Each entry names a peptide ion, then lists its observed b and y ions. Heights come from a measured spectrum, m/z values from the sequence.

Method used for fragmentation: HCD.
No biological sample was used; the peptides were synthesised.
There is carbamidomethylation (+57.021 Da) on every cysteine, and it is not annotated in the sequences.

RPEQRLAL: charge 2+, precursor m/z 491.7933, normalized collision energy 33
#1 132.102 [26] [y1]
#2 203.139 [21] [y2]
#3 254.161 [23] [b2]
#4 334.185 [39] [b5^2+]
#5 383.204 [37] [b3]
#6 390.727 [10] [b6^2+]
#7 413.743 [21] [y7^2+]
#8 426.246 [26] [b7^2+]
#9 472.324 [3] [y4]
#10 511.262 [13] [b4]
#11 600.383 [46] [y5]
#12 729.425 [16] [y6]
#13 826.478 [100] [y7]

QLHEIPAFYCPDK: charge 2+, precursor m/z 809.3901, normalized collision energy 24
#1 359.193 [18] [y3]
#2 379.209 [9] [b3]
#3 621.336 [27] [b5]
#4 688.819 [64] [y11^2+]
#5 997.445 [100] [y8]
#6 1110.529 [18] [y9]

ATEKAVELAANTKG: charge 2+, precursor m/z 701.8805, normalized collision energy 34
#1 173.092 [27] [b2]
#2 204.134 [99] [y2]
#3 302.135 [12] [b3]
#4 305.182 [62] [y3]
#5 419.225 [50] [y4]
#6 421.735 [9] [b8^2+]
#7 430.230 [33] [b4]
#8 457.253 [14] [b9^2+]
#9 490.262 [50] [y5]
#10 501.267 [86] [b5]
#11 551.317 [28] [y11^2+]
#12 561.299 [50] [y6]
#13 600.335 [45] [b6]
#14 615.838 [11] [y12^2+]
#15 666.362 [10] [y13^2+]
#16 674.383 [45] [y7]
#17 729.378 [36] [b7]
#18 803.426 [62] [y8]
#19 842.462 [32] [b8]
#20 902.494 [70] [y9]
#21 913.499 [31] [b9]
#22 973.531 [100] [y10]
#23 984.536 [27] [b10]
#24 1098.579 [10] [b11]
#25 1101.626 [22] [y11]
#26 1199.627 [7] [b12]
#27 1230.669 [13] [y12]

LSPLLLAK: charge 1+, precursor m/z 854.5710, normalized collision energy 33
#1 147.113 [8] [y1]
#2 201.123 [4] [b2]
#3 218.150 [17] [y2]
#4 298.176 [27] [b3]
#5 331.234 [49] [y3]
#6 411.260 [76] [b4]
#7 444.318 [39] [y4]
#8 524.344 [96] [b5]
#9 557.402 [3] [y5]
#10 637.428 [42] [b6]
#11 654.455 [100] [y6]
#12 708.465 [21] [b7]
#13 741.487 [13] [y7]